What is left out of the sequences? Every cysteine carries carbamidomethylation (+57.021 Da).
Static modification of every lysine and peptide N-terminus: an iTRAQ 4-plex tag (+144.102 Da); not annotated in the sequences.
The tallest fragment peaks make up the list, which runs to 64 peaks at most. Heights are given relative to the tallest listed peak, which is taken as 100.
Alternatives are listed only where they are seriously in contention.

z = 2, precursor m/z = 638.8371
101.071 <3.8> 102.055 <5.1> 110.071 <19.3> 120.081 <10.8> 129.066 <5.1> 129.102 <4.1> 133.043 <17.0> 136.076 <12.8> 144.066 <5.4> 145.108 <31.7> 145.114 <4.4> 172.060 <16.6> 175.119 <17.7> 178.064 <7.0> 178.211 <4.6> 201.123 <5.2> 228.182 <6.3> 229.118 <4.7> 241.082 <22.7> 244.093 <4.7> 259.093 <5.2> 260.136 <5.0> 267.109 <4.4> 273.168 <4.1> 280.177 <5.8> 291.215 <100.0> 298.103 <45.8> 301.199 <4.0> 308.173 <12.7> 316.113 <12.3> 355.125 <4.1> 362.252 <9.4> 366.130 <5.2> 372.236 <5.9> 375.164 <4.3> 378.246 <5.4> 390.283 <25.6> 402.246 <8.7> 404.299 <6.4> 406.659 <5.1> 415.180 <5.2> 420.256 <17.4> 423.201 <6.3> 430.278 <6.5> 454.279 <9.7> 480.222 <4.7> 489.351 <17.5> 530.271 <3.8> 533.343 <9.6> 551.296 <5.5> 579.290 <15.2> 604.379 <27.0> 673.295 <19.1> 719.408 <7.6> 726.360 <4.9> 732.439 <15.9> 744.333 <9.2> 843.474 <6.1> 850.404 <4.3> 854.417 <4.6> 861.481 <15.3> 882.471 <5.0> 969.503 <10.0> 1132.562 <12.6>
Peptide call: YSYDALEK (99%)
PTMs: only the fixed ones | Precursor mass error: +0.5 ppm | Share of listed intensity explained: 40% | Bond coverage: 7 of 7 | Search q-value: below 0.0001
Peak labels: immonium E (102.06) | immonium Y (136.08) | whole tag (145.11) | a1 (280.18) | y1 (291.22) | b1 (308.17) | SYD internal (366.13) | y2-H2O (402.25) | y2 (420.26) | a3 (530.27) | y3 (533.34) | y4 (604.38) | b4 (673.30) | y5 (719.41) | b5 (744.33) | y6 (882.47) | y7 (969.50)

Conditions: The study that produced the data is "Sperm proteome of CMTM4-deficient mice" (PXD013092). Sample source (organism): Mus musculus. The sample: material: sperm; itraq mix: Cmtm4 knockout and wild type. Enzyme: trypsin. Spectra from Q Exactive.